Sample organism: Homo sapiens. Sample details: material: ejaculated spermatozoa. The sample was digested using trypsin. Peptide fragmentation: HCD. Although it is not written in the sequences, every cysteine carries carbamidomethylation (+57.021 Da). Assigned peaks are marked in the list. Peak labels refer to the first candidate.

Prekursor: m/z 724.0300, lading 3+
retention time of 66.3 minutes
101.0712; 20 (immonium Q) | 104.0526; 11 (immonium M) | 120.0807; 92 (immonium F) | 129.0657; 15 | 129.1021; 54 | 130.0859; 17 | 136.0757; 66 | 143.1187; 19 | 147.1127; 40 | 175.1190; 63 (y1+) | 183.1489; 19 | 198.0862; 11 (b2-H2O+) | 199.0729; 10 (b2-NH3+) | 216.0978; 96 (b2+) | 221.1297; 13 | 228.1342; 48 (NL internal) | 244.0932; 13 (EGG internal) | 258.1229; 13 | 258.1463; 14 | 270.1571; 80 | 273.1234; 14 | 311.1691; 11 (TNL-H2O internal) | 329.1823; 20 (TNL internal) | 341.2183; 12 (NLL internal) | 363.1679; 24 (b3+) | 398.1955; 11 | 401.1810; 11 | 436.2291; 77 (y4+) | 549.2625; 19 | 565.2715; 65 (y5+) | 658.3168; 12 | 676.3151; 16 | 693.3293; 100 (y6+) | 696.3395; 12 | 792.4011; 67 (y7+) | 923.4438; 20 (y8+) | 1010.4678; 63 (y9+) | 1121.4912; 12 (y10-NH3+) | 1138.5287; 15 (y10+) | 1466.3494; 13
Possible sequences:
* TNFTNLLGGLQSMVQEGGFR at M+1: 85%
* something unlisted: 15%
Formula: C94H149N27O30S | Share of listed intensity explained: 65% | Cleavages seen: 10 of 19 | Protein match: Mitochondrial carrier protein SCaMC-3L (SLC25A41, Q8N5S1) | Protein positions: 127-146 | Precursor neutral mass: 2169.068 Da (M+1 peak) | Stretches of unproven order: T1-N2, T4-L10, G17-F19